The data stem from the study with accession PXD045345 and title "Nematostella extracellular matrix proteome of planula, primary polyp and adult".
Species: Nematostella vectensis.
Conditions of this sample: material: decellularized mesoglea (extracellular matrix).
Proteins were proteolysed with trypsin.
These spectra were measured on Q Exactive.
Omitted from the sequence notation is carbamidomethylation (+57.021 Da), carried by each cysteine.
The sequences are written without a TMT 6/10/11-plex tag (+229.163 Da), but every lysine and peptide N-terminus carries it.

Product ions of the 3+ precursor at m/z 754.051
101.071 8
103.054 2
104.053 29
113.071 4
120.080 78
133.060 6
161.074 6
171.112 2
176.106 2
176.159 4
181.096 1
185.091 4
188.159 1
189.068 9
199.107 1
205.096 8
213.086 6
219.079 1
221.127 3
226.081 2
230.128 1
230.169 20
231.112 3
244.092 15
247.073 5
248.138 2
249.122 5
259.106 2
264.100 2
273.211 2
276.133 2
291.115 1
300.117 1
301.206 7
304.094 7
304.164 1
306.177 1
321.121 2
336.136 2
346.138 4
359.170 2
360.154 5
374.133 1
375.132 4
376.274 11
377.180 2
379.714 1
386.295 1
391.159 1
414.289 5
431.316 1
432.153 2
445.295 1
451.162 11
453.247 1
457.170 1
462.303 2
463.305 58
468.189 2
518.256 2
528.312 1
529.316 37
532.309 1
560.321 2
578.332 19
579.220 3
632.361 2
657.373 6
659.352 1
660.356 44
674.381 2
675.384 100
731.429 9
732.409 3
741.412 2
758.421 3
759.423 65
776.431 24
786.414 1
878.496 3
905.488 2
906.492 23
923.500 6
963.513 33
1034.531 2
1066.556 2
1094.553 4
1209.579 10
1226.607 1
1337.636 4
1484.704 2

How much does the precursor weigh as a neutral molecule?
The neutral mass is 2259.131 Da, from (m/z − 1.00728) × 3.

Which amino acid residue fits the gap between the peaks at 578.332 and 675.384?
Difference 97.052, in line with proline (P) (residue mass 97.053).

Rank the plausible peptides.
  ALDMVFGMDQFTPDSK - 0.99

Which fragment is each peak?
101.071 is imm Q; 104.053 is imm M; 120.080 is imm F; 161.074 is int GM-CO; 171.112 is int TP-CO; 181.096 is int TP-H2O; 185.091 is int PD-CO; 189.068 is int GM; 199.107 is int TP; 205.096 is int FG; 213.086 is int PD; 219.079 is int DM-CO; 221.127 is int FT-CO; 230.169 is intact tag; 231.112 is int FT-H2O; 244.092 is int DQ; 247.073 is int DM; 248.138 is int QF-CO; 249.122 is int FT; 273.211 is a1; 276.133 is int QF; 300.117 is int PDS; 301.206 is b1; 304.094 is int GMD; 304.164 is int VFG; 336.136 is int FGM; 359.170 is int QFT-H2O; 375.132 is int MDQ; 376.274 is y1; 377.180 is int QFT; 379.714 is y5-H2O 2+; 386.295 is a2; 391.159 is int DQF; 414.289 is b2; 432.153 is int GMDQ; 445.295 is y2-H2O; 451.162 is int FGMD; 453.247 is y6-H2O 2+; 463.305 is y2; 529.316 is b3; 560.321 is y3-H2O; 578.332 is y3; 632.361 is a4; 657.373 is y4-H2O; 660.356 is b4; 675.384 is y4; 731.429 is a5; 741.412 is b5-H2O; 758.421 is y5-H2O; 759.423 is b5; 776.431 is y5; 878.496 is a6; 905.488 is y6-H2O; 906.492 is b6; 923.500 is y6; 963.513 is b7; 1034.531 is y7-NH3; 1066.556 is a8; 1094.553 is b8; 1209.579 is b9; 1337.636 is b10; 1484.704 is b11

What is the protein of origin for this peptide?
Uncharacterized protein (NEMVEDRAFT_v1g216814, A7SSK6), residues 97 to 112.

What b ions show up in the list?
b1, b2, b3, b4, b5, b6, b7, b8, b9, b10 and b11.

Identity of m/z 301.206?
m/z 301.206 is b1: the first residue (A), charge 1+.